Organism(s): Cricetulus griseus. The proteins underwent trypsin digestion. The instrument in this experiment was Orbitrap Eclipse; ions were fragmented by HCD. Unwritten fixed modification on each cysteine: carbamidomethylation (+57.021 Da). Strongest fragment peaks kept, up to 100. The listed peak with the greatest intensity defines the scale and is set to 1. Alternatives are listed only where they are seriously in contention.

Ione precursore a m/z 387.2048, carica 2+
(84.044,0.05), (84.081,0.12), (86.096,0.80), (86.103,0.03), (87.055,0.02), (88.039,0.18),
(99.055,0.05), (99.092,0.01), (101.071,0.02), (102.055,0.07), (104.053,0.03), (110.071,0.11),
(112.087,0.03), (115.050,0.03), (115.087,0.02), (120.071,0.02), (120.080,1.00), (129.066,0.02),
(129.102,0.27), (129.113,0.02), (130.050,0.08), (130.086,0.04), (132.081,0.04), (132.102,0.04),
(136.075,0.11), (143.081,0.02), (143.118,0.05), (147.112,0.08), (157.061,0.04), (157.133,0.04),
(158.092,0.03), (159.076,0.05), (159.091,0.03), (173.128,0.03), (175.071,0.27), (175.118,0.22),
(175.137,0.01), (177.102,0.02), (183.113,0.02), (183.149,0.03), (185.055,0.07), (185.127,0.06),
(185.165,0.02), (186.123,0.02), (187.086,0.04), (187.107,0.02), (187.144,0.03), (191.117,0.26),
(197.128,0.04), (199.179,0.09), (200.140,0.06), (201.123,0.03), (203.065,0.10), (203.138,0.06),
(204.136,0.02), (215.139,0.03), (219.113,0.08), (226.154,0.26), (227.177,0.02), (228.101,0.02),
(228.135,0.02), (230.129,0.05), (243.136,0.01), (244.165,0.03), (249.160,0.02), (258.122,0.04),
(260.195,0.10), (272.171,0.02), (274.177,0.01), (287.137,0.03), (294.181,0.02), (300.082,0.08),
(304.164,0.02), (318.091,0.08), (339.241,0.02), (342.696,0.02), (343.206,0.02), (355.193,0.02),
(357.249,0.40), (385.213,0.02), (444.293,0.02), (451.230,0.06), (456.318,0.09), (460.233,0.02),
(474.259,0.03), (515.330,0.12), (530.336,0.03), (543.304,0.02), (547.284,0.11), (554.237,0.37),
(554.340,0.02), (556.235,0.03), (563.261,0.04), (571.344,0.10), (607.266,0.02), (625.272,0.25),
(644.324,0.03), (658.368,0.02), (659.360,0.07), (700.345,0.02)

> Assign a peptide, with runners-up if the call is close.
{"DSDVPKL": "99%"}

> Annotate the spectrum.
{"86.10": "immonium L/I", "357.25": "y3", "175.07": "a2", "625.27": "b6-NH3", "88.04": "a1", "84.08": "immonium K-NH3", "203.07": "b2", "571.34": "y5", "260.20": "y2", "456.32": "y4", "300.08": "b3-H2O", "318.09": "b3", "185.06": "b2-H2O", "132.10": "y1", "658.37": "y6"}

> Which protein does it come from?
Protein HTATIP2 (H671_3g10108, A0A061IB05), residues 269 to 275; the same sequence is also encoded elsewhere (other genes: 1).

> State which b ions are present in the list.
b2 and b3.